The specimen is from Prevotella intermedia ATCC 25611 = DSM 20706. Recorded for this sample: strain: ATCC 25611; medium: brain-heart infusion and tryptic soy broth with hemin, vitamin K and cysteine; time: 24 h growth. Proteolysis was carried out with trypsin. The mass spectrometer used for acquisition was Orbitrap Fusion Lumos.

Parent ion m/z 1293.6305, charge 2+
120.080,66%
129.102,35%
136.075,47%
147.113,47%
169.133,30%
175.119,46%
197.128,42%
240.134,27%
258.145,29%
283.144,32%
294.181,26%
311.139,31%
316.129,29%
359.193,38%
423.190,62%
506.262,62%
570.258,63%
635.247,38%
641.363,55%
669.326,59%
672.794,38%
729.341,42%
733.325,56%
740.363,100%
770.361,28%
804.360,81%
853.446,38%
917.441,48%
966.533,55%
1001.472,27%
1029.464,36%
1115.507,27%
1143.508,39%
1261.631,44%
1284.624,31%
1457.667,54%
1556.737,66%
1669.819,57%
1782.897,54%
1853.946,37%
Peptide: LSFAGADETHNSNLVLIAYFM[Oxidation]EK
How sure: secure, 99%
Not ruled out: -
PTMs: oxidation on M21
Theoretical neutral mass: 2585.2472 Da
Precursor error: -0.3 ppm
Explained intensity: 84%
Bond coverage: 11 of 22
Peak labels:
120.080	immonium F
129.102	y1-H2O
136.075	immonium Y
147.113	y1
258.145	y2-H2O
283.144	internal YF-CO
311.139	internal YF
359.193	y3-CH4SO
423.190	y3
506.262	y4-CH4SO
570.258	y4
669.326	y5-CH4SO
672.794	b13++
729.341	b14++
733.325	y5
740.363	y6-CH4SO
770.361	b15-NH3++
804.360	y6
853.446	y7-CH4SO
917.441	y7
966.533	y8-CH4SO
1001.472	a10
1029.464	b10
1115.507	a11
1143.508	b11
1261.631	precursor-CH4SO++
1284.624	precursor-H2O++
1457.667	b14
1556.737	b15
1669.819	b16
1782.897	b17
1853.946	b18